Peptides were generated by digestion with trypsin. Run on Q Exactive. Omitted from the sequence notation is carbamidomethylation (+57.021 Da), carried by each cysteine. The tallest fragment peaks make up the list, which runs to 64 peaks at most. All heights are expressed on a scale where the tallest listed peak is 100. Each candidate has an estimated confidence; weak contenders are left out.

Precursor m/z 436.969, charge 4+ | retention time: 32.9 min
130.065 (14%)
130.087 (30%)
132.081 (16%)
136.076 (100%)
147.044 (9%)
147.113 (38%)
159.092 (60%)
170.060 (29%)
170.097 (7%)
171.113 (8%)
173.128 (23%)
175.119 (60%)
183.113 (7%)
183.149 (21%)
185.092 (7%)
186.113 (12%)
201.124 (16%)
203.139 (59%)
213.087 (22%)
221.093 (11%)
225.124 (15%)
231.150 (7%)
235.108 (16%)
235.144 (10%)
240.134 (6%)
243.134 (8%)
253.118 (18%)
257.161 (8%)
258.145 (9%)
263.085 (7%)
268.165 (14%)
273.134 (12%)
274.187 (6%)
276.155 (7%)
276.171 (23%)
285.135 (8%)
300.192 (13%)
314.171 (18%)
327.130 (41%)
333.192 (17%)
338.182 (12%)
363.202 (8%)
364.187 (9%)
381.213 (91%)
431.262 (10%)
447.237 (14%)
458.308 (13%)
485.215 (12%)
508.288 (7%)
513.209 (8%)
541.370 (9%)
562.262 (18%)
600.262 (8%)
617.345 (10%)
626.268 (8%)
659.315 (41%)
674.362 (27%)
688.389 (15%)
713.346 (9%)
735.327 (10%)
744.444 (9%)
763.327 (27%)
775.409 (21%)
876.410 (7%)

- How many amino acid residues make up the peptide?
  The peptide is 15 residues long.

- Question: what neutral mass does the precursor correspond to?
  1743.847 Da, the result of (m/z minus 1.00728) times 4.

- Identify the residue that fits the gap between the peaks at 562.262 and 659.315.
  The interval measures 97.053 and matches proline (P), residue mass 97.053.

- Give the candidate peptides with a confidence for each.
  YGGPNHHLPLPDNWK (0.99)

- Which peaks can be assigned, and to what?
  immonium Y (136.076); immonium W (159.092); PDN internal (327.130); y5 (659.315); y1 (147.113); y1-NH3 (130.087); b7 (763.327); y4 (562.262); y2 (333.192); y3 (447.237); b2 (221.093); a7 (735.327); PDNW internal (513.209); b6 (626.268); b8 (876.410)

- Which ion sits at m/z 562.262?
  Ion: y4. m/z: 562.262. Corresponds to the last 4 residues (DNWK), charge 1+.

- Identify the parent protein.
  Carboxypeptidase N catalytic chain (CPN1, F6WZA8), residues 176 to 190.